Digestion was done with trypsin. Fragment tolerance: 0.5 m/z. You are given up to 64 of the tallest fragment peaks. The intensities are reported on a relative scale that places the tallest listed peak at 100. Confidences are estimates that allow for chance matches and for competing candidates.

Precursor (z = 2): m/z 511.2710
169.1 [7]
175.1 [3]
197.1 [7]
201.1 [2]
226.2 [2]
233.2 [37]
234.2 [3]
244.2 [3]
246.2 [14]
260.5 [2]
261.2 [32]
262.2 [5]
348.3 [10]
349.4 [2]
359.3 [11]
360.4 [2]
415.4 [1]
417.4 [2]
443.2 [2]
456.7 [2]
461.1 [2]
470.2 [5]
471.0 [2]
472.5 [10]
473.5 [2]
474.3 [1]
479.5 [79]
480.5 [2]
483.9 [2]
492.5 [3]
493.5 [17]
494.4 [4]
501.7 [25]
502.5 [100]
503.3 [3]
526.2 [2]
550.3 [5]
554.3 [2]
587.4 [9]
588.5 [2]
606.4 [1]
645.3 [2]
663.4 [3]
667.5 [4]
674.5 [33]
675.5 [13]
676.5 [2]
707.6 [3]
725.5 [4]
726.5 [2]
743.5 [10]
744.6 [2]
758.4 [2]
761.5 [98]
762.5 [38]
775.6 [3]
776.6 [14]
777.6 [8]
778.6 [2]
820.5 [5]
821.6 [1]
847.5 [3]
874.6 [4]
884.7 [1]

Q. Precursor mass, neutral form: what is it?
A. 1020.527 Da, which is the difference m/z − 1.00728 multiplied by 2.

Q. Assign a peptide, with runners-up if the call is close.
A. M[+15.9949]LSSDLLAR
Estimated probability: 99%

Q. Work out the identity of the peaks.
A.
| m/z | ion |
|---|---|
| 175.1 | y1 |
| 246.2 | y2 |
| 359.3 | y3 |
| 472.5 | y4 |
| 587.4 | y5 |
| 674.5 | y6 |
| 761.5 | y7 |
| 874.6 | y8 |
| 261.2 | b2 |
| 348.3 | b3 |
| 550.3 | b5 |
| 663.4 | b6 |
| 776.6 | b7 |
| 847.5 | b8 |
| 743.5 | y7-H2O |
| 244.2 | b2-NH3 |
| 645.3 | b6-H2O |
| 233.2 | a2 |
| 502.5 | p-H2O^2 |
| 360.4 | y3 M+1 |
| 473.5 | y4 M+1 |
| 588.5 | y5 M+1 |
| 675.5 | y6 M+1 |
| 762.5 | y7 M+1 |
| 777.6 | b7 M+1 |

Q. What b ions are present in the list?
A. b2, b3, b5, b6, b7 and b8.

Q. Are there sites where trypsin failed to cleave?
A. No.

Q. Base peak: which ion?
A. The signal at m/z 502.5 is annotated p-H2O^2: the whole peptide after loss of water.

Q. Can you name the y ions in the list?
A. y1, y2, y3, y4, y5, y6, y7 and y8.